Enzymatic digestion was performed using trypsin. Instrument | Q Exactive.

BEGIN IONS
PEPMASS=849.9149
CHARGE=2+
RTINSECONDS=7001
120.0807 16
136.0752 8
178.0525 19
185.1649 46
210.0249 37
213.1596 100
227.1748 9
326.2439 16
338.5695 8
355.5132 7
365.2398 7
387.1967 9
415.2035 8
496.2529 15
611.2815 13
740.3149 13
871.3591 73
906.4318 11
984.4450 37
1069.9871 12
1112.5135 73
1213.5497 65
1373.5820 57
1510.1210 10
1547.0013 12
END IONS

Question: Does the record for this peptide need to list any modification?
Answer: Yes, modified as follows: carbamidomethylation on C4.

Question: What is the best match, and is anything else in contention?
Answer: VLLC[+57.0215]TGAIMEDYASR - 0.99

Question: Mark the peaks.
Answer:
| m/z | ion |
|---|---|
| 136.0752 | immonium Y |
| 185.1649 | a2 |
| 213.1596 | b2 |
| 227.1748 | int. LL |
| 326.2439 | b3 |
| 496.2529 | y4 |
| 611.2815 | y5 |
| 740.3149 | y6 |
| 871.3591 | y7 |
| 984.4450 | y8 |
| 1112.5135 | y10 |
| 1213.5497 | y11 |
| 1373.5820 | y12 |

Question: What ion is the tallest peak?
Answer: Assignment for m/z 213.1596: b2, i.e. the first 2 residues (VL), charge 1+.